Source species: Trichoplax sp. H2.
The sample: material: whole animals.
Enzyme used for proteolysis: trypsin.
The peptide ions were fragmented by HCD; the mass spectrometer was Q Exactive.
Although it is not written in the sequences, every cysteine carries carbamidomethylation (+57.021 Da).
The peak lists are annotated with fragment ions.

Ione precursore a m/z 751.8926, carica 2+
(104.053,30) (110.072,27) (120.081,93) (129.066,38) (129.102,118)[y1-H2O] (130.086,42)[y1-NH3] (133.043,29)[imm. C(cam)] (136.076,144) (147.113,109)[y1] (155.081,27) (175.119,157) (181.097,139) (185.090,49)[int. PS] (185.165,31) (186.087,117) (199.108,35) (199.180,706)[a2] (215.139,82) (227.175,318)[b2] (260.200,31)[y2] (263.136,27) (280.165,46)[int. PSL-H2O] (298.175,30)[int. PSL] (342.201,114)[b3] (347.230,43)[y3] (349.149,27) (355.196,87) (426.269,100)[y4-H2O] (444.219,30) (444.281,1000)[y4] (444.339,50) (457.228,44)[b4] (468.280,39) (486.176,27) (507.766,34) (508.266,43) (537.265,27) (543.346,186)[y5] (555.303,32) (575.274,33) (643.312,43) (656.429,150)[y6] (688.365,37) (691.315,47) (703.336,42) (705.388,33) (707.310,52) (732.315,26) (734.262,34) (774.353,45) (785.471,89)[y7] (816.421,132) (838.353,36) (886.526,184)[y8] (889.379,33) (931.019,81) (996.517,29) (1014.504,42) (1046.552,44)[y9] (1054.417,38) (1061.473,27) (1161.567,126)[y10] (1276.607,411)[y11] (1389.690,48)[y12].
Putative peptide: ILDDCTEIVPSLK (99%)
Modifications: only the fixed ones
Formula: C65H111N15O23S
Monoisotopic mass: 1501.7698 Da
Share of listed intensity explained: 65%
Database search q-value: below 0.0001
From protein: FAD dependent oxidoreductase domain-containing protein (TRIADDRAFT_64116, B3S2T6)
Residues: 285-297
Order not fixed by the main ion series: none